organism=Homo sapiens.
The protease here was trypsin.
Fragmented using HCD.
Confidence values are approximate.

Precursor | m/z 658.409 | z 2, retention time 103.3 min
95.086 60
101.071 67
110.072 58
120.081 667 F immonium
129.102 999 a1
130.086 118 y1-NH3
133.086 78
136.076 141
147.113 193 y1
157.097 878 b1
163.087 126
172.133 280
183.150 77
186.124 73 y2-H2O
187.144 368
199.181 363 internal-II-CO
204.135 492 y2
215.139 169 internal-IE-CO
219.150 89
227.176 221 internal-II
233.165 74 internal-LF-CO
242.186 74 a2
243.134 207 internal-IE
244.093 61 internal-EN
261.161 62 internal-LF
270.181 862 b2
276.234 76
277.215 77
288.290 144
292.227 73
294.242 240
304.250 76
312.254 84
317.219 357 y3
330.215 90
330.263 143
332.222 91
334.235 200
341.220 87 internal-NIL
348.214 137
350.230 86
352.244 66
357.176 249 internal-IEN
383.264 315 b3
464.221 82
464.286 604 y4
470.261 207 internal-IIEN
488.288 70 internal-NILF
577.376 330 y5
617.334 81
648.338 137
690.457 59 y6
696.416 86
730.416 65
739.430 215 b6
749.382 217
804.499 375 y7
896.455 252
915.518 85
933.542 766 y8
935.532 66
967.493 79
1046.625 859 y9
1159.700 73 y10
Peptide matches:
* [+43.0058]-LIIENILFLGK (90%)
Modified residues: carbamylation on the N-terminus; Elemental formula: C63H106N14O16; Calculated monoisotopic mass: 1314.7911 Da; Protein: Zinc finger MYM-type protein 1 (ZMYM1, Q5SVZ6); Residues: 556-566; Taxon: Homo sapiens; Neutral mass: 1314.803 Da; Residues the ladder does not order: none